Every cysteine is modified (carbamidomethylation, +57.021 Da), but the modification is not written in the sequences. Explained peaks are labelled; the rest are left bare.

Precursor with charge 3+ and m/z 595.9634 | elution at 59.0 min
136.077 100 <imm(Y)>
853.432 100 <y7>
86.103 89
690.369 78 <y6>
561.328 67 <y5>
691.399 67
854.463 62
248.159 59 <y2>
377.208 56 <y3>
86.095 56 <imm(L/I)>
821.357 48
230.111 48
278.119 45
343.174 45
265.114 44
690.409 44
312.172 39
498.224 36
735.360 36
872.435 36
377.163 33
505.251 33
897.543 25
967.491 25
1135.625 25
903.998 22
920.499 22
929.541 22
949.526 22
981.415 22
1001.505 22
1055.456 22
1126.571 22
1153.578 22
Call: GGLYNEDALYEALETK
Certainty: 90%
Molecular formula: C79H120N18O29; Calculated monoisotopic mass: 1784.8469 Da; Precursor error: +12.0 ppm; Matched intensity: 34%; Cleavages seen: 5 of 15; Observed mass: 1784.868 Da; Residues the ladder does not order: G1-L9, A12-L13, T15-K16

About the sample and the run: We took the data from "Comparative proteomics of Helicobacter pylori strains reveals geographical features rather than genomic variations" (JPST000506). Conditions of this sample: organism: Helicobacter pylori. The proteins had been digested by trypsin.